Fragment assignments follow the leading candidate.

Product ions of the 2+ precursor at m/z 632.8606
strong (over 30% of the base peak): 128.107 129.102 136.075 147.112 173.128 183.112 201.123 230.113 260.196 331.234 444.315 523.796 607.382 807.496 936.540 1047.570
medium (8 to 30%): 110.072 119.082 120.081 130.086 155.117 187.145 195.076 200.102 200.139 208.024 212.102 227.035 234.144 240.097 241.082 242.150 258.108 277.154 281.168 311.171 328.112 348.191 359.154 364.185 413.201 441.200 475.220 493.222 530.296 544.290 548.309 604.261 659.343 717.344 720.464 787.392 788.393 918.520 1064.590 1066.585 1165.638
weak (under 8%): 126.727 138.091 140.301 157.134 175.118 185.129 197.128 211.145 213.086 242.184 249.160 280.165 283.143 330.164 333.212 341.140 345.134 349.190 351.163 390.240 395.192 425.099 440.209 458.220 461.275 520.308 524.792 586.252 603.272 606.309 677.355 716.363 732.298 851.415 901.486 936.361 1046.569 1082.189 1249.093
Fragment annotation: 147.112 (y1 +K), 260.196 (y2 +L), 331.234 (y3 +A), 444.315 (y4 +L), 607.382 (y5 +Y), 720.464 (y6 +L), 807.496 (y7 +S), 936.540 (y8 +E), 1064.590 (y9 +Q), 1165.638 (y10 +T), 201.123 (b2 +VT), 458.220 (b4 +QE), 129.102 (y1-H2O), 130.086 (y1-NH3), 242.184 (y2-H2O), 918.520 (y8-H2O), 1047.570 (y9-NH3), 523.796 (y9-H2O++), 183.112 (b2-H2O), 311.171 (b3-H2O), 440.209 (b4-H2O), 441.200 (b4-NH3), 173.128 (a2), 157.134 (internal-LA-CO), 185.129 (internal-LA), 212.102 (internal-TQ-H2O), 230.113 (internal-TQ), 240.097 (internal-QE-H2O), 249.160 (internal-LY-CO), 258.108 (internal-QE), 277.154 (internal-LY), 330.164 (internal-ESL), 348.191 (internal-YLA), 359.154 (internal-TQE), 364.185 (internal-SLY), 390.240 (internal-LYL), 461.275 (internal-LYLA), 136.075 (immonium Y)
Assignment: VTQESLYLALK
Estimated confidence: almost certain, 99%
Mods: none
Chemical formula: C58H97N13O18
Mass error: -0.6 ppm
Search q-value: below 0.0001
Order taken from the database: none

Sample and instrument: The proteins underwent trypsin digestion. Acquired on Q Exactive with HCD.